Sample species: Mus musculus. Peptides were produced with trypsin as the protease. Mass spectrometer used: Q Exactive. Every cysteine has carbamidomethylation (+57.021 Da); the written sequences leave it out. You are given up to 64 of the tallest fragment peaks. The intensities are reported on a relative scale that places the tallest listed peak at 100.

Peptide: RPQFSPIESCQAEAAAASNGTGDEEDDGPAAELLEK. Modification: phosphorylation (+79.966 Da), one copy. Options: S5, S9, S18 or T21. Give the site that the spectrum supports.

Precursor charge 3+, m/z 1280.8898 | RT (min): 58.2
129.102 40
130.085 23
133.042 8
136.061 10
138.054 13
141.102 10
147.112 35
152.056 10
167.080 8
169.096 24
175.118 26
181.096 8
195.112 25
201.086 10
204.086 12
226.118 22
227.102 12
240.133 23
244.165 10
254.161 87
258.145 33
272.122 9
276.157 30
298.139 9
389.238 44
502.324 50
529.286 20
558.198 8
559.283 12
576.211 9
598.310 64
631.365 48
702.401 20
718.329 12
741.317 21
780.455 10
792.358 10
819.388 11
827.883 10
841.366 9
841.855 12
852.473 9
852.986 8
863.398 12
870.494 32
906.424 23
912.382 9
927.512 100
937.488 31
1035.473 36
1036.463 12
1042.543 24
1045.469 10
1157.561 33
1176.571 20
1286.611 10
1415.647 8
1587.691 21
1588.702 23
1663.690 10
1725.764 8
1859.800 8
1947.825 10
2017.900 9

When tested against b7 at 906.424 and b8 at 1035.473, the placement at S5 holds and the placement at S9 does not. With the modification on S5 there is a fit to b12²⁺ at 741.317, b7 at 906.424 and b8 at 1035.473; with it on S18 there is not. S5, not T21, is consistent with b12²⁺ at 741.317, b7 at 906.424 and b8 at 1035.473. The site is S5: RPQFS(ph)PIESCQAEAAAASNGTGDEEDDGPAAELLEK.

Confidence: confident, 99%
Marked peaks: 129.102 y1-H2O; 130.085 y1-NH3; 133.042 Imm-C(cam); 141.102 int PA-CO; 147.112 y1; 169.096 int PA; 201.086 int AE; 226.118 int PQ; 240.133 int PAA; 254.161 b2; 258.145 y2-H2O; 272.122 int AEA; 276.157 y2; 389.238 y3; 502.324 y4; 529.286 b4; 598.310 b5-H3PO4; 631.365 y5; 702.401 y6; 741.317 b12²⁺; 792.358 b14-H3PO4²⁺; 827.883 b15-H3PO4²⁺; 841.366 b14²⁺; 852.473 y8-H2O; 863.398 b16-H3PO4²⁺; 870.494 y8; 906.424 b7; 912.382 b16²⁺; 927.512 y9; 937.488 b8-H3PO4; 1035.473 b8; 1036.463 y21-NH3²⁺; 1042.543 y10; 1157.561 y11; 1286.611 y12; 1415.647 y13; 1587.691 y15; 1588.702 y15+i; 1663.690 b14-H2O; 1859.800 y18; 2017.900 y20